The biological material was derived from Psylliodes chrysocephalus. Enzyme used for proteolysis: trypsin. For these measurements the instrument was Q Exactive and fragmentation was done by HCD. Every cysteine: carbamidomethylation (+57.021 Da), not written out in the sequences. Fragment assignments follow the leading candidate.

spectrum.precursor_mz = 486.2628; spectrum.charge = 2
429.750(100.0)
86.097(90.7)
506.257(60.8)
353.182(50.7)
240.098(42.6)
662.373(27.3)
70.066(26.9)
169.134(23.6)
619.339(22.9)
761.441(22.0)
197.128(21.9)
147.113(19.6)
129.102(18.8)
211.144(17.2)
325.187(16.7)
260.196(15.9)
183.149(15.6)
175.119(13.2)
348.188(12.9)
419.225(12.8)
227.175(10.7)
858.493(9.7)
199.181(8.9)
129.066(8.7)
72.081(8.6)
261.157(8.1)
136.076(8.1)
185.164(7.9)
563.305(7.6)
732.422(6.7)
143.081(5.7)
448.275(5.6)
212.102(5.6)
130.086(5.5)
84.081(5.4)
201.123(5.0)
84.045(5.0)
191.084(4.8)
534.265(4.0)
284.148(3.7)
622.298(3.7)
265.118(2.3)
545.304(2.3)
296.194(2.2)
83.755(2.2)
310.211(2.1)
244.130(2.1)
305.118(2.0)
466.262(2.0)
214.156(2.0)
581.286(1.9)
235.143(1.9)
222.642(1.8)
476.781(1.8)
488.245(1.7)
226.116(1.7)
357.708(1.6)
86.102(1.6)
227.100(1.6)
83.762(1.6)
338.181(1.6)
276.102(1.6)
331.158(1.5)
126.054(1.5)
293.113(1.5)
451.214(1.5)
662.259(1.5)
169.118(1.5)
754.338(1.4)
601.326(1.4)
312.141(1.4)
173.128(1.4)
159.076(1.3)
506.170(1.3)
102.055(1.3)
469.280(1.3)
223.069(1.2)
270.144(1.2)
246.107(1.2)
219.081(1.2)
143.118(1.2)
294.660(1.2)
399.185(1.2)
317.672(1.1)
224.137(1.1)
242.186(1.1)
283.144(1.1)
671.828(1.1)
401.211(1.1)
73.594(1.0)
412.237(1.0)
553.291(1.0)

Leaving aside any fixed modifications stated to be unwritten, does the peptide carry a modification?
Yes, modified as follows: cyclisation to pyroglutamate on the N-terminus.

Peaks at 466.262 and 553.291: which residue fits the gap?
Gap 87.029: serine (S), residue mass 87.032.

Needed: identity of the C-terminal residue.
Lysine [K].

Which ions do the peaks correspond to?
{"86.097": "Imm-L/I", "506.257": "y5", "353.182": "b3", "240.098": "b2", "619.339": "y6", "147.113": "y1", "129.102": "y1-18", "325.187": "a3", "348.188": "y3", "419.225": "y4", "227.175": "internal-LL", "199.181": "internal-LL-28", "261.157": "y2", "732.422": "y7", "212.102": "a2", "130.086": "y1-17", "84.081": "Imm-K-17", "201.123": "internal-LS", "84.045": "a1", "244.130": "y2-17", "466.262": "b4", "488.245": "y5-18", "357.708": "y7-18(2+)", "331.158": "y3-17", "601.326": "y6-18", "173.128": "internal-LS-28", "159.076": "internal-SA", "223.069": "b2-17", "246.107": "internal-SAS", "401.211": "y4-18", "553.291": "b5"}

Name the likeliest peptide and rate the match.
[-17.0265]-QQLLSASNK (confident, 99%)

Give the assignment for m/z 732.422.
m/z 732.422 is y7: the last 7 residues (LLSASNK), charge 1+.

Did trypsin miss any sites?
Missed cleavages: none.

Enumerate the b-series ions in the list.
b2, b3, b4 and b5.

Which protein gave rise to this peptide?
Paramyosin (PSYICH_LOCUS13448, A0A9P0GJG3), residues 170 to 178.